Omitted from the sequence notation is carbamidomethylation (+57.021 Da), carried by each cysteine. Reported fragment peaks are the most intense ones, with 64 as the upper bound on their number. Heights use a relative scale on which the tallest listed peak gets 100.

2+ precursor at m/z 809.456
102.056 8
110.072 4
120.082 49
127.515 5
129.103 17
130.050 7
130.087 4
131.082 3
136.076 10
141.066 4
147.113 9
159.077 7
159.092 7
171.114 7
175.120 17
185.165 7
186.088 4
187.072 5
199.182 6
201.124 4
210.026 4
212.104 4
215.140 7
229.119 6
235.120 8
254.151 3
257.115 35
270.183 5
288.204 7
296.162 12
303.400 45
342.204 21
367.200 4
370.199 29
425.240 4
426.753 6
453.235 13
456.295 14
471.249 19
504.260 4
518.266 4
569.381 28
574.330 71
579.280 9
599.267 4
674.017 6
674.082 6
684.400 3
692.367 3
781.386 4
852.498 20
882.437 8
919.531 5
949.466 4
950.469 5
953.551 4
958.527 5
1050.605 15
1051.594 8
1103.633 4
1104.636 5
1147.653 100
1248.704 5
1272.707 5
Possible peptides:
#1 (+27.99)-VELTPPTPADIPAIR: 85%
Modified residues: formylation on the N-terminus | Elemental formula: C73H120N18O23 | Monoisotopic mass: 1616.8774 Da | Backbone bonds with an ion: 10 of 14 | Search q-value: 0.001 | Protein's organism: Drosophila melanogaster | Neutral mass: 1616.897 Da
Peak assignments:
102.056	immonium E
159.077	internal-AD-28
175.120	y1
187.072	internal-AD
215.140	internal-LT
229.119	a2
257.115	b2
288.204	y2
296.162	internal-TPP
342.204	a3
367.200	internal-PTPA
370.199	b3
426.753	y8^2
453.235	b4-18
456.295	y4
471.249	b4
569.381	y5
574.330	y11^2
579.280	internal-PPTPAD
852.498	y8
953.551	y9
1050.605	y10
1147.653	y11
1248.704	y12

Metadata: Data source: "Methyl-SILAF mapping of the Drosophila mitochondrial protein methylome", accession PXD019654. Species of origin: Drosophila melanogaster. Digestion was done with trypsin. Fragmentation technique: HCD.